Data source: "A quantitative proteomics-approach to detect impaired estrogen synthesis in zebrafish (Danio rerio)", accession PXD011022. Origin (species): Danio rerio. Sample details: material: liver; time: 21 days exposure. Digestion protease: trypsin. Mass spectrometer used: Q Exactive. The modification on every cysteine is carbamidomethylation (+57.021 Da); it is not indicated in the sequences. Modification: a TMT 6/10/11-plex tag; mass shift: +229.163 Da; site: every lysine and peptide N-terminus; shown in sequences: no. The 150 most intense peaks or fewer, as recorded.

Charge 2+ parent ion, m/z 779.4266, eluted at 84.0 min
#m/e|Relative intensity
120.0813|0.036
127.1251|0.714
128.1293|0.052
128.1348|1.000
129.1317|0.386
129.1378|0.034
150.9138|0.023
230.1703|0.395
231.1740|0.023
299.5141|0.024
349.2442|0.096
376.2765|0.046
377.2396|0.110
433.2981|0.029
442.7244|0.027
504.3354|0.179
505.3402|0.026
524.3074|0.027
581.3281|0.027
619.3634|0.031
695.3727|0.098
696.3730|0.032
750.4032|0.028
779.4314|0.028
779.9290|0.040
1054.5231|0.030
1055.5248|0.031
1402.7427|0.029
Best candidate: FFGNLMDAGK [99%]
Theoretical neutral mass: 1556.8427 Da
Precursor error: -2.6 ppm
Matched intensity: 97%
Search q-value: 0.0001
From protein: Phosphoglucomutase-1 (pgm1, Q7SXW7)
Position in protein: 360-369
Protein's organism: Danio rerio
Annotated peaks:
120.0813 F immonium
127.1251 tag reporter
128.1293 tag reporter
128.1348 tag reporter
129.1317 tag reporter
129.1378 tag reporter
230.1703 intact tag
231.1740 intact tag iso1
349.2442 a1
376.2765 y1
377.2396 b1
433.2981 y2
504.3354 y3
505.3402 y3 iso1
524.3074 b2
581.3281 b3
619.3634 y4
695.3727 b4
696.3730 b4 iso1
750.4032 y5
779.4314 precursor²⁺
779.9290 precursor²⁺ iso1
1054.5231 b7
1055.5248 b7 iso1